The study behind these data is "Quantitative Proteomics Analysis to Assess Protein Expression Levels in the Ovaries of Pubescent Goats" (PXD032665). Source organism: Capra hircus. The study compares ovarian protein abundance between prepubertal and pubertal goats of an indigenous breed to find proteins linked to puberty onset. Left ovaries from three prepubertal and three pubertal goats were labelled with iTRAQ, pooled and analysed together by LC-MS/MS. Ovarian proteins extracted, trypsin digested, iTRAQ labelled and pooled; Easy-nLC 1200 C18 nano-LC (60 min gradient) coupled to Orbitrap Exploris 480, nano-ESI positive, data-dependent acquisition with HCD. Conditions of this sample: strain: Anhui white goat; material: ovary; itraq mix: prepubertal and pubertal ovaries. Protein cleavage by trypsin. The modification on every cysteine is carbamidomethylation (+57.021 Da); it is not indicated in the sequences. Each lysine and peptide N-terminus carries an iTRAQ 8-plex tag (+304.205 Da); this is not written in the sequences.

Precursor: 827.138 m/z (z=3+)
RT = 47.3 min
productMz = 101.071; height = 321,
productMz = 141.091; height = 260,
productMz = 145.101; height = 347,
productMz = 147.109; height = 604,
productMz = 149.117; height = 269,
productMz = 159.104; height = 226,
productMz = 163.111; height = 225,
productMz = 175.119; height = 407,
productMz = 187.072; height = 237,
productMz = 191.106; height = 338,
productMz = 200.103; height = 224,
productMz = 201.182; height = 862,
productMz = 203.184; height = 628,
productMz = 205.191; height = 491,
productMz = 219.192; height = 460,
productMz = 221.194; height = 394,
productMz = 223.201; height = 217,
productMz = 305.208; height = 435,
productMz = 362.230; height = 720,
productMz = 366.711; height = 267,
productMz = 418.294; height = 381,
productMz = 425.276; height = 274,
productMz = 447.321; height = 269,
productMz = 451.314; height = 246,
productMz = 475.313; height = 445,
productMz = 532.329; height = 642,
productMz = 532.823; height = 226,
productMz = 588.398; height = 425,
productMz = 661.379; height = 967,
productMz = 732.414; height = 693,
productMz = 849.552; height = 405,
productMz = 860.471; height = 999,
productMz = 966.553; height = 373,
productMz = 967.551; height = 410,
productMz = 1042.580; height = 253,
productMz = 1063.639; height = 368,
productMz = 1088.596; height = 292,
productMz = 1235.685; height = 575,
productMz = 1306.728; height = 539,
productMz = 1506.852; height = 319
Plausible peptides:
- GLGEAQLSLAGDVDELKR, almost certain, 99%
Chemical formula: C93[13C]14H183N29[15N]2O35
Theoretical neutral mass: 2478.3903 Da
Intensity explained: 51%
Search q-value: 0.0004
Residues the ladder does not order: G3-E4, S8-L9, G11-D12, V13-D14, E15-K17
Peak assignments:
101.071 immonium Q
175.119 y1+
187.072 internal GE
200.103 internal AQ
362.230 b1+
425.276 y4++
447.321 a2+
475.313 b2+
532.329 y6++
661.379 b4+
732.414 b5+
849.552 y4+
860.471 b6+
1042.580 b8-H2O+
1063.639 y6+
1235.685 y8+
1306.728 y9+
1506.852 y11+